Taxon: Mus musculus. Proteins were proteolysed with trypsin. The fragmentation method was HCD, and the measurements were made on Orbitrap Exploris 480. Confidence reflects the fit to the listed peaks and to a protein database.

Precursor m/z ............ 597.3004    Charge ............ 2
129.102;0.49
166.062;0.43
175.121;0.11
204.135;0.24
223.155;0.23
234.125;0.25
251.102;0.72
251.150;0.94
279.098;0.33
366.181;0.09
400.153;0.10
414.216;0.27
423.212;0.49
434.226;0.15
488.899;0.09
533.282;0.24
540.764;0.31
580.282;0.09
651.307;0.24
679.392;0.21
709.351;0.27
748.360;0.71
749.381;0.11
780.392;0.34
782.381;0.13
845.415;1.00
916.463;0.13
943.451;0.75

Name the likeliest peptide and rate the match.
LHYAFQTEGK (confidence 99%)

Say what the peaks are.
{"129.102": "y1-H2O", "204.135": "y2", "223.155": "a2", "251.150": "b2", "414.216": "b3", "434.226": "y4", "540.764": "y9++", "709.351": "y6", "780.392": "y7", "943.451": "y8"}

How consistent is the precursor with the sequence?
The error is -1.2 ppm, given a calculated m/z of 597.3011.

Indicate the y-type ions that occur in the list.
y2, y4, y6, y7, y8 and y9.